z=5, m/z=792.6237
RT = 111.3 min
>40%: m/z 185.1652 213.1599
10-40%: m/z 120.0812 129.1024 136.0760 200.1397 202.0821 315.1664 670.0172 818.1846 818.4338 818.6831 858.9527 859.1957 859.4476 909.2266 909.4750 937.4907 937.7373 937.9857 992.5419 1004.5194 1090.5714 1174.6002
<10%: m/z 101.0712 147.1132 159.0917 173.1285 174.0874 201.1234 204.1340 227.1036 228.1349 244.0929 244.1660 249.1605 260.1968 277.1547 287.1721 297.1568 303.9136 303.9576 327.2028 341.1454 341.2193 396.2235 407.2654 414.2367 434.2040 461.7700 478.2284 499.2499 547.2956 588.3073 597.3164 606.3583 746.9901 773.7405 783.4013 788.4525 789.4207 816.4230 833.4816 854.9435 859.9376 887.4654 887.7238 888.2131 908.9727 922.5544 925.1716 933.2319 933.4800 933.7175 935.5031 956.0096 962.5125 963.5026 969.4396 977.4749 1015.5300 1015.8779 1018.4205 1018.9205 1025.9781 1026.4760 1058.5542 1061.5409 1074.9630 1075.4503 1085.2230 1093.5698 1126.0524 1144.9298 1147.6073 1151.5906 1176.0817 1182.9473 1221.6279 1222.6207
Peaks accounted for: 147.1132 y1, 260.1968 y2, 407.2654 y3, 204.1340 y3++, 606.3583 y5, 833.4816 y7, 962.5125 y8, 1093.5698 y9, 547.2956 y9++, 1221.6279 y10, 956.0096 y16++, 1004.5194 y17++, 670.0172 y17+++, 1061.5409 y18++, 1126.0524 y19++, 1174.6002 y20++, 783.4013 y20+++, 816.4230 y21+++, 1090.5714 y29+++, 1144.9298 y30+++, 213.1599 b2, 327.2028 b3, 414.2367 b4, 129.1024 y1-H2O, 789.4207 y13-H2O++, 854.9435 y14-H2O++, 396.2235 b4-H2O, 185.1652 a2, 297.1568 int(NSL-H2O), 315.1664 int(NSL), 341.1454 int(PEN), 478.2284 int(NSLY), 499.2499 int(PEGSK), 101.0712 Imm-Q, 120.0812 Imm-F, 136.0760 Imm-Y, 1222.6207 y10 13C
First choice: LVNSLYPEGSKPVKVPENPPSMVFKQMEQVAQFLK
Confidence in the match: confident, 99%
Chemical formula: C181H288N44O51S2 | Error: +2.1 ppm | Share of listed intensity explained: 44% | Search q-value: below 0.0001 | Protein: Transgelin (Tagln, P37804) | Position in protein: 65-99

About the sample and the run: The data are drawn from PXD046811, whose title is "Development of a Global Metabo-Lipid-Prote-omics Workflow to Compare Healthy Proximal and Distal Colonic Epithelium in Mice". The sample was taken from Mus musculus. Experimental condition: genotype: wild type; health: healthy. The digest was prepared with trypsin. These are HCD spectra acquired on Q Exactive HF-X.